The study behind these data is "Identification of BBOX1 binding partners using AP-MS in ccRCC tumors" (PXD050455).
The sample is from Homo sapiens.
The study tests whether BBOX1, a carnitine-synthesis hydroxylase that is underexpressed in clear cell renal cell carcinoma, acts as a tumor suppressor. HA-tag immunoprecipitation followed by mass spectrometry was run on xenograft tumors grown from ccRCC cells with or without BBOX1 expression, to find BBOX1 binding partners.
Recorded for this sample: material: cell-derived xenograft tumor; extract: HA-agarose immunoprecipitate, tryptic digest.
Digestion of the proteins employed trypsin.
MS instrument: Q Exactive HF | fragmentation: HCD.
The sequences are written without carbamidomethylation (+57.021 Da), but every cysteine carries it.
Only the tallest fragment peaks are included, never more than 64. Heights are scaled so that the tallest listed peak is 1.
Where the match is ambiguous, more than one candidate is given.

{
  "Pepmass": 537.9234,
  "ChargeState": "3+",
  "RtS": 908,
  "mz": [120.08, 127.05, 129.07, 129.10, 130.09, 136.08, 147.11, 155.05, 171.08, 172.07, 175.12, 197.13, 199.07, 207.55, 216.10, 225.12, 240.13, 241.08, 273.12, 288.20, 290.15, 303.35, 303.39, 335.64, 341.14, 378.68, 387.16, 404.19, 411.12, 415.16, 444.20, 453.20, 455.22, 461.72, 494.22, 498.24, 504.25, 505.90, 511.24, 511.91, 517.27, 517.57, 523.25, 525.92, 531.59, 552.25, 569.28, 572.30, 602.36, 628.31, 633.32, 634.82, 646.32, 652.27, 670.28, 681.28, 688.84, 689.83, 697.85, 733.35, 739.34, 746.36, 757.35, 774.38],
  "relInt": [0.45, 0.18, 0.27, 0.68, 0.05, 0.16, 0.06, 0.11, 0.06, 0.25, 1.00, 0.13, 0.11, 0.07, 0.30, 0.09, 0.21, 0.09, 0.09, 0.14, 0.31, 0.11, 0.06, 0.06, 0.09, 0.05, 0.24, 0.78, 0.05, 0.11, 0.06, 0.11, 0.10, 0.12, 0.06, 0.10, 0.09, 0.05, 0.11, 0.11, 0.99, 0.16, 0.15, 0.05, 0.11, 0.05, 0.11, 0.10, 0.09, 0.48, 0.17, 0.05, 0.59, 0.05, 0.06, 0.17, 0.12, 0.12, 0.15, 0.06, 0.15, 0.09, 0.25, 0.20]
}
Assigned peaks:
175.12,y1+
290.15,y2+
404.19,y3+
517.27,y4+
670.28,y5+
335.64,y5++
216.10,b2+
572.30,b5+
273.12,y2-NH3+
387.16,y3-NH3+
652.27,y5-H2O+
689.83,y11-H2O++
199.07,b2-NH3+
455.22,b4-H2O+
Interpretation: TNEKVELQELNDR, carrying an aluminium ion in place of three protons (+23.958 Da) at an undetermined site (confidence 90%)